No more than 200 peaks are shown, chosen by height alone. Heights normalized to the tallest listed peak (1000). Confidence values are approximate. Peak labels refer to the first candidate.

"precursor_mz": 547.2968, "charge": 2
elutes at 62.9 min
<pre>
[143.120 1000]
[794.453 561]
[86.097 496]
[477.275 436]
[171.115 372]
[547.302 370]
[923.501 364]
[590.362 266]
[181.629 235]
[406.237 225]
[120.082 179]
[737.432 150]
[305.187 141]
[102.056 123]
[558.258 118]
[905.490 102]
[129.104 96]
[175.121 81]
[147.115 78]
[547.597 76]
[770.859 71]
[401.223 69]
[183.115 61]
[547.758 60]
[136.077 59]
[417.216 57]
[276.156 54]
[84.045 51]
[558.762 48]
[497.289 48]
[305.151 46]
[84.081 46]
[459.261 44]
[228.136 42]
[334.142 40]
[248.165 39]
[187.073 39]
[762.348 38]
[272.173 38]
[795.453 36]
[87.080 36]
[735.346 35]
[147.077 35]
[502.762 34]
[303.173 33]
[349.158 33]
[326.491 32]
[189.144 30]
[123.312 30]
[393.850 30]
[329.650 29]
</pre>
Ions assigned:
m/z 84.045: imm(E-H2O)
m/z 84.081: imm(K-NH3)
m/z 86.097: imm(L/I)
m/z 102.056: imm(E)
m/z 120.082: imm(F)
m/z 129.104: y1-H2O
m/z 143.120: a2
m/z 147.115: y1
m/z 171.115: b2
m/z 187.073: EG internal
m/z 248.165: y2
m/z 305.187: y3
m/z 406.237: y4
m/z 459.261: y5-H2O
m/z 477.275: y5
m/z 590.362: y6
m/z 737.432: y7
m/z 794.453: y8
m/z 795.453: y8 isotope
m/z 905.490: y9-H2O
m/z 923.501: y9
Candidate: GLEGFIATGTK
Certainty: 99%
PTMs: none | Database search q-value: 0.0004 | Order taken from the database: G1-L2

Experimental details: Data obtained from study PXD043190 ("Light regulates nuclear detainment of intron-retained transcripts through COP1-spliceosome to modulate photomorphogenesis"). Origin (species): Arabidopsis thaliana. The sample: genotype: DCS3 overexpression (HA tag); treatment: immunoprecipitation bait DCS3 (HA tag). Proteins were cut into peptides with trypsin. The spectra come from Orbitrap Fusion, and fragmentation was by HCD.